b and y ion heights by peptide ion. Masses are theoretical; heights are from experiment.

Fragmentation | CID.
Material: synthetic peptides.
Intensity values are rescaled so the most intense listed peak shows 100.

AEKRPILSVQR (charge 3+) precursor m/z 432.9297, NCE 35
152.092 | 1 y2²⁺ / 165.095 | 1 b3²⁺ / 175.119 | 4 y1 / 201.087 | 15 b2
243.145 | 2 b4²⁺ / 245.143 | 2 y4²⁺ / 301.685 | 2 y5²⁺ / 303.178 | 12 y2
329.182 | 2 b3 / 348.214 | 7 b6²⁺ / 358.227 | 1 y6²⁺ / 402.246 | 12 y3
404.756 | 15 b7²⁺ / 406.753 | 8 y7²⁺ / 448.272 | 3 b8²⁺ / 484.804 | 19 y8²⁺
485.283 | 16 b4 / 489.278 | 59 y4 / 497.806 | 3 b9²⁺ / 548.851 | 100 y9²⁺
561.835 | 3 b10²⁺ / 582.336 | 1 b5 / 602.362 | 17 y5 / 613.372 | 20 y10²⁺
695.420 | 5 b6 / 715.446 | 1 y6 / 808.504 | 3 b7 / 812.499 | 4 y7
895.536 | 1 b8 / 994.604 | 1 b9

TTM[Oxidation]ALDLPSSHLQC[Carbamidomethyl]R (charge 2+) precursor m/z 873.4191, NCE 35
335.150 | 2 y2 / 350.138 | 2 b3 / 421.175 | 3 b4 / 444.211 | 1 y7²⁺
463.208 | 8 y3 / 492.738 | 1 y8²⁺ / 534.259 | 3 b5 / 549.280 | 8 y9²⁺
576.292 | 7 y4 / 606.793 | 1 y10²⁺ / 649.286 | 16 b6 / 663.335 | 4 y11²⁺
698.854 | 8 y12²⁺ / 713.351 | 9 y5 / 762.370 | 10 b7 / 772.371 | 16 y13²⁺
786.363 | 2 b14²⁺ / 800.383 | 7 y6 / 859.423 | 1 b8 / 887.415 | 4 y7
946.455 | 1 b9 / 984.468 | 100 y8 / 1033.487 | 2 b10 / 1097.552 | 41 y9
1170.546 | 4 b11 / 1212.579 | 25 y10 / 1283.630 | 5 b12 / 1325.663 | 5 y11
1396.700 | 4 y12 / 1411.689 | 2 b13 / 1543.736 | 1 y13 / 1571.719 | 1 b14

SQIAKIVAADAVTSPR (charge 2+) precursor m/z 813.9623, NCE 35
272.172 | 2 y2 / 329.182 | 15 b3 / 359.204 | 5 y3 / 400.219 | 16 b4
406.255 | 1 b8²⁺ / 444.233 | 1 y9²⁺ / 460.251 | 9 y4 / 499.287 | 2 b10²⁺
528.314 | 8 b5 / 550.309 | 2 y11²⁺ / 559.320 | 10 y5 / 584.340 | 1 b12²⁺
614.356 | 10 y12²⁺ / 630.357 | 47 y6 / 641.398 | 42 b6 / 649.875 | 16 y13²⁺
678.380 | 1 b14²⁺ / 706.417 | 15 y14²⁺ / 740.466 | 33 b7 / 745.384 | 23 y7
770.446 | 5 y15²⁺ / 816.421 | 1 y8 / 882.541 | 12 b9 / 887.458 | 65 y9
986.527 | 100 y10 / 997.568 | 17 b10 / 1068.605 | 8 b11 / 1099.611 | 79 y11
1167.673 | 9 b12 / 1227.706 | 18 y12 / 1268.721 | 9 b13 / 1298.743 | 9 y13
1355.753 | 5 b14 / 1411.827 | 3 y14 / 1452.806 | 1 b15